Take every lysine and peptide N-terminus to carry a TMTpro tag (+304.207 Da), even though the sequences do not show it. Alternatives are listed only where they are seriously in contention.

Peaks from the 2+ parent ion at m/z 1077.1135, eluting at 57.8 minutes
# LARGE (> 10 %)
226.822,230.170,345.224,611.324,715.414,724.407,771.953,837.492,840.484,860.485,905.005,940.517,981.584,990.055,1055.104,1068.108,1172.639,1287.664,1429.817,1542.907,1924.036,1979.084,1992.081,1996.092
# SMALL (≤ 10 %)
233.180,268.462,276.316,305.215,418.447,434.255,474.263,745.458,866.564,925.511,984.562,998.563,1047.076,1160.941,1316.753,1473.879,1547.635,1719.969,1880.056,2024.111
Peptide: EKDSTFIIHEAVR (99%)
Chemical formula: C84[13C]14H159N21[15N]4O28; Error: -0.6 ppm; Share of listed intensity explained: 51%; Cleavages seen: 11 of 12; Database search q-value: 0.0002; From protein: Large ribosomal subunit protein uL13 (rplM, Q6MQH5); Location: 94-106; Taxon: Bdellovibrio bacteriovorus; Observed mass: 2152.212 Da; Residues the ladder does not order: S4-T5
What each peak is: 345.224 = y3, 474.263 = y4, 611.324 = y5, 724.407 = y6, 837.492 = y7, 984.562 = y8, 1172.639 = y10, 1287.664 = y11, 1719.969 = y12, 860.485 = y12++, 434.255 = b1, 866.564 = b2, 981.584 = b3, 1429.817 = b7, 715.414 = b7++, 1542.907 = b8, 771.953 = b8++, 840.484 = b9++, 905.005 = b10++, 1880.056 = b11, 940.517 = b11++, 990.055 = b12++, 1068.108 = precursor-H2O++, 305.215 = cleaved tag

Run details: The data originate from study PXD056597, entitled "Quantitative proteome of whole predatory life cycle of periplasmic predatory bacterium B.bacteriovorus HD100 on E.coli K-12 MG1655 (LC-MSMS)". The analysed material came from Bdellovibrio bacteriovorus HD100. Experimental condition: strain: HD100 and K-12 MG1655; material: cell pellet; genotype: wild type; medium: Ca/HEPES buffer. Cleaved with trypsin. Mass spectrometer: Orbitrap Fusion Lumos.